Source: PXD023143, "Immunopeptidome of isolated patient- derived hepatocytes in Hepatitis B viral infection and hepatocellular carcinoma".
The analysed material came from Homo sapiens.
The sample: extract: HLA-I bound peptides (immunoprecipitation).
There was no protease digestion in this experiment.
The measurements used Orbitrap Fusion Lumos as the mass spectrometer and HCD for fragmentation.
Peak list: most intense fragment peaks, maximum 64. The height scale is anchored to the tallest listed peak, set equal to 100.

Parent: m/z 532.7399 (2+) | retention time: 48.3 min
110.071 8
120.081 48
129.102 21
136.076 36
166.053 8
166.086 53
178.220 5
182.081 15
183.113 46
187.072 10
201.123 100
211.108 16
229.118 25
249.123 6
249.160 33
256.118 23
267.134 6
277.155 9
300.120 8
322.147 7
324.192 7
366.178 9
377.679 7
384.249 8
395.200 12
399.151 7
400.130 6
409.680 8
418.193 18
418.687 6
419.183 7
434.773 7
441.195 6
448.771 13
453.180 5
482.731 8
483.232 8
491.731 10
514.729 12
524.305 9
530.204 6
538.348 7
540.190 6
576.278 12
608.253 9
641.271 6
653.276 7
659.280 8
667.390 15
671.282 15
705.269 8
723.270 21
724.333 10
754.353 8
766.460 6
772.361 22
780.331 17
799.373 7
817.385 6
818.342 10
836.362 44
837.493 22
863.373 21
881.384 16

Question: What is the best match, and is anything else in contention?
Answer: EVLDHM[+15.9949]GTF, near certain

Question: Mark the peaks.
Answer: 166.086 = y1; 267.134 = y2; 608.253 = y5; 836.362 = y7; 418.687 = y7++; 229.118 = b2; 249.123 = y2-H2O; 453.180 = y4-H2O; 659.280 = y6-CH4SO; 705.269 = y6-H2O; 772.361 = y7-CH4SO; 409.680 = y7-H2O++; 211.108 = b2-H2O; 324.192 = b3-H2O; 576.278 = b5-H2O; 780.331 = b7-H2O; 881.384 = b8-H2O; 441.195 = b8-H2O++; 201.123 = a2; 366.178 = LDH internal; 400.130 = DHM[+15.9949] internal; 110.071 = imm. H; 120.081 = imm. F

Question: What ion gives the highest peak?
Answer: For m/z 201.123, the assignment is a2: the first 2 residues (EV), charge 1+, minus CO.

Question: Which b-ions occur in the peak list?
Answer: b2.